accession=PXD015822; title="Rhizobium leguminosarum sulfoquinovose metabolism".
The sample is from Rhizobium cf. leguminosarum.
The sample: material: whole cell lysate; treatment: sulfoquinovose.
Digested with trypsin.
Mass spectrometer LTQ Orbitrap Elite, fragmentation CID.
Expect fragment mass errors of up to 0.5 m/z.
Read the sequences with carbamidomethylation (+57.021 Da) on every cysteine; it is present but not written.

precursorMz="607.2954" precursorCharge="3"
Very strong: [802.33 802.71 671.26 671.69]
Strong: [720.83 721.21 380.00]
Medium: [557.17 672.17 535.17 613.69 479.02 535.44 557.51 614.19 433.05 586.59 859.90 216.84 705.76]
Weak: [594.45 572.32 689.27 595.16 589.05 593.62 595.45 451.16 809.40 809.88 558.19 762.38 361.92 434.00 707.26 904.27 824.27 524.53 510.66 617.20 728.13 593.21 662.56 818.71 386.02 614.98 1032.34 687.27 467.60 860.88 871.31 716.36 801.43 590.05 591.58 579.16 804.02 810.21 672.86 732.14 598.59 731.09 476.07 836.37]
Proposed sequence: TDYVDLYQIHWPNR, probability 0.99
Modified residues: none
Elemental formula: C84H118N22O24
Bond coverage: 7 of 13
Precursor neutral mass: 1818.864 Da
Peak annotations: 572.32 (y4), 557.17 (y8++), 613.69 (y9++), 671.26 (y10++), 720.83 (y11++), 802.33 (y12++), 535.17 (y12+++), 859.90 (y13++), 216.84 (b2), 380.00 (b3), 479.02 (b4), 361.92 (b3-H2O), 689.27 (b6-H2O), 451.16 (a4)